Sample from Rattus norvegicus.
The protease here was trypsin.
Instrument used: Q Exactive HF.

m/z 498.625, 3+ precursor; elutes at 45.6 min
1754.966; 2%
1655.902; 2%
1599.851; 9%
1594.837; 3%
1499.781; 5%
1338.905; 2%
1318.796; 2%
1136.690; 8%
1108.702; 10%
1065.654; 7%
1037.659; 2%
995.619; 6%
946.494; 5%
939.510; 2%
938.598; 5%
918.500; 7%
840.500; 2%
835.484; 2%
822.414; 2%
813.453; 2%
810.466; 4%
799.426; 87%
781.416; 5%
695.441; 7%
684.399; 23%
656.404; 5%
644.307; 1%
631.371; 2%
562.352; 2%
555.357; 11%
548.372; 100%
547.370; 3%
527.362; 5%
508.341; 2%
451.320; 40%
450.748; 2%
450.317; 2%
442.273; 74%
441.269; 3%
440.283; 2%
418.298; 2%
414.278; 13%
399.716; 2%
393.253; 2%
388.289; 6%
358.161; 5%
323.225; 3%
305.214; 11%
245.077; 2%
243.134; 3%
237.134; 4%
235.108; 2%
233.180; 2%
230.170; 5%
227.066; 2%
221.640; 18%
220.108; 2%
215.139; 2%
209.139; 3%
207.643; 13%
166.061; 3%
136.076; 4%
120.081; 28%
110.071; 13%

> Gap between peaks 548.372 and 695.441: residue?
Between the peaks lies a gap of 147.069, matching phenylalanine (F), for which the residue mass is 147.068.

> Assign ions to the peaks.
| m/z | ion |
|---|---|
| 451.320 | y_1 |
| 548.372 | y_2 |
| 695.441 | y_3 |
| 810.466 | y_4 |
| 939.510 | y_5 |
| 442.273 | b_1 |
| 221.640 | b_1 2+ |
| 555.357 | b_2 |
| 684.399 | b_3 |
| 799.426 | b_4 |
| 946.494 | b_5 |
| 781.416 | b_4-H2O |
| 414.278 | a_1 |
| 527.362 | a_2 |
| 656.404 | a_3 |
| 918.500 | a_5 |
| 215.139 | int(LE-CO) |
| 227.066 | int(ED-H2O) |
| 243.134 | int(LE) |
| 245.077 | int(ED) |
| 358.161 | int(LED) |
| 110.071 | H immonium |
| 120.081 | F immonium |
| 305.214 | whole tag |

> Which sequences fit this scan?
* [+304.2071]-HLEDFPK[+304.2071] (0.99)

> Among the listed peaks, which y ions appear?
y1, y2, y3, y4 and y5.